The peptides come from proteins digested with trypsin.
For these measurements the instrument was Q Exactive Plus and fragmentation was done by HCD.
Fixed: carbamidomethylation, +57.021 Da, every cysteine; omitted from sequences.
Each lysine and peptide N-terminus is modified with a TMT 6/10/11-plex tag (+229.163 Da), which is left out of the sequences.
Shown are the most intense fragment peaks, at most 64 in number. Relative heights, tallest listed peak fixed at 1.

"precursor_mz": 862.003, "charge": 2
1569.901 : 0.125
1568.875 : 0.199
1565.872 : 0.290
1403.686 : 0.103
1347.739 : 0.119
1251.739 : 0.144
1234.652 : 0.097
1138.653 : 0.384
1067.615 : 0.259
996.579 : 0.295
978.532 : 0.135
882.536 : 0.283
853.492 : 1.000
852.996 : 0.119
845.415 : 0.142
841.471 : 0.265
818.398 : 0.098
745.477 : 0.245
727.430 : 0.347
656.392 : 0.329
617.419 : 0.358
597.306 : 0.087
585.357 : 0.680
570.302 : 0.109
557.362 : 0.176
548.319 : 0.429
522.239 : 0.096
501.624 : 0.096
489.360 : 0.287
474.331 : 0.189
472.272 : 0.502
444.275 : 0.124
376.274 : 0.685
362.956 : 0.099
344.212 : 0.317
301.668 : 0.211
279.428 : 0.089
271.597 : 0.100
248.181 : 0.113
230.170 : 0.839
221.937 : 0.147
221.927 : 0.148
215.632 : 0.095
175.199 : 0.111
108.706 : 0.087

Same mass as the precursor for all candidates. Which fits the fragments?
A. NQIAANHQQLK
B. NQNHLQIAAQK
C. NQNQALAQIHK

A

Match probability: 99%
Fragment assignments: 376.274 y(1), 489.360 y(2), 617.419 y(3), 745.477 y(4), 882.536 y(5), 996.579 y(6), 1067.615 y(7), 1138.653 y(8), 1251.739 y(9), 344.212 b(1), 472.272 b(2), 585.357 b(3), 656.392 b(4), 727.430 b(5), 841.471 b(6), 978.532 b(7), 1234.652 b(9), 1347.739 b(10), 444.275 a(2), 557.362 a(3), 852.996 parent-H2O^2, 853.492 parent-NH3^2, 230.170 whole tag